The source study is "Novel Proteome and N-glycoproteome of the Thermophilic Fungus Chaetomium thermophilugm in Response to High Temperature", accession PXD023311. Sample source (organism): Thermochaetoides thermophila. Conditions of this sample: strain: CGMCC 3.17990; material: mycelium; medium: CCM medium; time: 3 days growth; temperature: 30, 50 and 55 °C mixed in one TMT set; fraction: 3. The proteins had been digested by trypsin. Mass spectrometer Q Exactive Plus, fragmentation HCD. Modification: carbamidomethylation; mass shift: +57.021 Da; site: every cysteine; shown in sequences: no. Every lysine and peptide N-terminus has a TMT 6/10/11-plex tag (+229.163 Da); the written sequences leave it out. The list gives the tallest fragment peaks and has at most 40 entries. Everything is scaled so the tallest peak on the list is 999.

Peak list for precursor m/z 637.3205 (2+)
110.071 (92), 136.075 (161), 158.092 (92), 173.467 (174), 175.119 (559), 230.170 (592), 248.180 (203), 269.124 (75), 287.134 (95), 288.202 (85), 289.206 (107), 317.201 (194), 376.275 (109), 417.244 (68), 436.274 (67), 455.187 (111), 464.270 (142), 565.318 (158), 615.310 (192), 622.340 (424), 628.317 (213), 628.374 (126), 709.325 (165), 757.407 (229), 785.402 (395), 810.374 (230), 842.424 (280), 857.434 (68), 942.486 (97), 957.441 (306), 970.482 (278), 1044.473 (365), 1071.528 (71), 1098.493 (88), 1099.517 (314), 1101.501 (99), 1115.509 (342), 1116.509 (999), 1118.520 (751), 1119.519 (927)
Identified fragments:
y1+ +R 175.119
y6+ 709.325
y7+ +T 810.374
y8+ +F 957.441
b1+ +S 317.201
b2+ +F 464.270
b3+ +T 565.318
b4+ +G 622.340
b5+ +Y 785.402
b6+ +G 842.424
b7+ +Q 970.482
b8+ +E 1099.517
y1-NH3+ 158.092
y2-NH3+ 287.134
a1+ 289.206
a2+ 436.274
a5+ 757.407
a7+ 942.486
a8+ 1071.528
parent-H2O++ 628.317
immonium Y 136.075
intact tag 230.170
Rank 1: SFTGYGQER [secure, 99%]
Theoretical neutral mass: 1272.6302 Da; Error: -2.9 ppm; Matched intensity: 51%; Bonds covered: 8 of 8; From protein: Uncharacterized protein (CTHT_0064380, G0SEN5); Residues: 402-410; Observed mass: 1272.626 Da; Order not shown by the fragments: none